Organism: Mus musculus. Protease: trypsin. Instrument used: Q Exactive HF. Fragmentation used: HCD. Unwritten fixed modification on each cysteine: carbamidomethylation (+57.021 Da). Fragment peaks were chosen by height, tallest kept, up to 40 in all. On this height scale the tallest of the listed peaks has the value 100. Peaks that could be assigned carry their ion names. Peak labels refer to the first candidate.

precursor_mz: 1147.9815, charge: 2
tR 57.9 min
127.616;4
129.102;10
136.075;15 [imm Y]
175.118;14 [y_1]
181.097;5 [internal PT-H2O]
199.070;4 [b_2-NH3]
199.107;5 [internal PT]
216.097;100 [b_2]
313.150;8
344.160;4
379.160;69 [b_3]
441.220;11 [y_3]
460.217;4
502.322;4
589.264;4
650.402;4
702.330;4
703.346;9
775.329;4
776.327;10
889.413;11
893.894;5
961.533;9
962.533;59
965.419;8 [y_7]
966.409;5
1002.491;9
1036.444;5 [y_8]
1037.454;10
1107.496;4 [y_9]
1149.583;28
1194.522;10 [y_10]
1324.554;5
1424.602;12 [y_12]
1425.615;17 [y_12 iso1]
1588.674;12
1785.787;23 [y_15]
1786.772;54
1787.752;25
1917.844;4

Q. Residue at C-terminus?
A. Arginine, written R.

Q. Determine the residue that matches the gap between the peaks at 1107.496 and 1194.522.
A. Measured gap 87.026 versus residue mass 87.032: a match to serine (S).

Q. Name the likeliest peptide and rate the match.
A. SQYMPTYTESAATYMEHER
Confidence in the match: 0.99
Other candidates: none